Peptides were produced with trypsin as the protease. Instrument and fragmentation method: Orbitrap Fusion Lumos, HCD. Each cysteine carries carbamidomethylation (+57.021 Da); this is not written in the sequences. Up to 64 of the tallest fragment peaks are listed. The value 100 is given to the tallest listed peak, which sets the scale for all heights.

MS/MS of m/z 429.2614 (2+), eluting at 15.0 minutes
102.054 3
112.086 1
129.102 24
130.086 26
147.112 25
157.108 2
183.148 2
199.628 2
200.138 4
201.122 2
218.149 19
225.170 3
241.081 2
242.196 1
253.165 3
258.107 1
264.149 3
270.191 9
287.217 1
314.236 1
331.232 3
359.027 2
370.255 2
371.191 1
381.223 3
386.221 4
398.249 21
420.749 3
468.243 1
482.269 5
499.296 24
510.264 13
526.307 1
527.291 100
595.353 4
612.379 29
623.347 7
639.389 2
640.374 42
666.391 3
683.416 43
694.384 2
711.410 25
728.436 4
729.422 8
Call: RLQELAK 98%
Elemental formula: C37H68N12O11 | Theoretical neutral mass: 856.5131 Da | Precursor mass error: -5.6 ppm | Matched intensity: 90% | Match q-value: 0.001 | Precursor neutral mass: 856.508 Da | Residues whose order the peaks leave open: R1-L2
Fragment ions: 102.05 [imm E], 112.09 [imm R-NH3], 129.10 [y1-H2O], 130.09 [y1-NH3], 147.11 [y1], 200.14 [y2-H2O], 201.12 [y2-NH3], 218.15 [y2], 242.20 [a2], 253.17 [b2-NH3], 258.11 [int QE], 264.15 [b4^2+], 270.19 [b2], 331.23 [y3], 370.26 [a3], 371.19 [int LQE], 381.22 [b3-NH3], 398.25 [b3], 420.75 [prec-NH3^2+], 499.30 [a4], 510.26 [b4-NH3], 527.29 [b4], 612.38 [a5], 623.35 [b5-NH3], 640.37 [b5], 683.42 [a6], 694.38 [b6-NH3], 711.41 [b6]